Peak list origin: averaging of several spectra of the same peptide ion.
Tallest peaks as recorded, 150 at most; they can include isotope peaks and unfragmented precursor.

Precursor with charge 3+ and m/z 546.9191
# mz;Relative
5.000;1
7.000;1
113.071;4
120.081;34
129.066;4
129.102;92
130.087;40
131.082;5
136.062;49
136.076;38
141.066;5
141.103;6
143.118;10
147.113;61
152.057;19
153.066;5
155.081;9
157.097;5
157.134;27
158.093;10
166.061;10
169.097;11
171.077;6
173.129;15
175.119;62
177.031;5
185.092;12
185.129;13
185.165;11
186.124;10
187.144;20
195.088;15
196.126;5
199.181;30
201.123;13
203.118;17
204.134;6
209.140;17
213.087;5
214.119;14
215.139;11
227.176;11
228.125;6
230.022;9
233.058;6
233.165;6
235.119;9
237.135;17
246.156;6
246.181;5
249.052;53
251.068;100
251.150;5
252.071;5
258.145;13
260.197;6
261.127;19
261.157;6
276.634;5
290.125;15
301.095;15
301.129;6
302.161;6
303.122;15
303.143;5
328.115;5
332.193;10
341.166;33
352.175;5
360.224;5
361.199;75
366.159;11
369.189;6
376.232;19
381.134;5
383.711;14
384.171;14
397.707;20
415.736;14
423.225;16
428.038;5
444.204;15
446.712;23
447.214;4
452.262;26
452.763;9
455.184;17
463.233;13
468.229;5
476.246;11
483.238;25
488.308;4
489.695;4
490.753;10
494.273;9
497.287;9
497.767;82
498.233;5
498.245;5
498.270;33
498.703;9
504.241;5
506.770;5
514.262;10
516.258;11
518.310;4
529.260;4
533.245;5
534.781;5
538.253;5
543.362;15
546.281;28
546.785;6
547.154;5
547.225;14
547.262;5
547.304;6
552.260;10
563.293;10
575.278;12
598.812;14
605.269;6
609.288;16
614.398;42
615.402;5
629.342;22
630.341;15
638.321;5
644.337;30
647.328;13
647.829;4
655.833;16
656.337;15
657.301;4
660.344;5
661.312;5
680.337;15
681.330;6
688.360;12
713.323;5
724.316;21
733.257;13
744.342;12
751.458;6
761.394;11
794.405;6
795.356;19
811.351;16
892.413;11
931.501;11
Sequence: HVM[Oxidation]VSTGTSNADFEK, probability 0.90
Modified residues: oxidation on M3; Calculated mass: 1637.7355 Da; Stretches of unproven order: H1-V2, S5-N10, F13-E14
Peak assignments: imm. F = 120.081 | y1-H2O = 129.102 | y1-NH3 = 130.087 | y1 = 147.113 | a2 = 209.140 | b2 = 237.135 | y2-H2O = 258.145 | b5-H2O^2 = 276.634 | b3-H2O = 366.159 | b3 = 384.171 | y3 = 423.225 | b4 = 483.238 | y4 = 538.253 | b5-H2O = 552.260 | y5 = 609.288

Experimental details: Species of origin: Escherichia coli. Frag. method: HCD.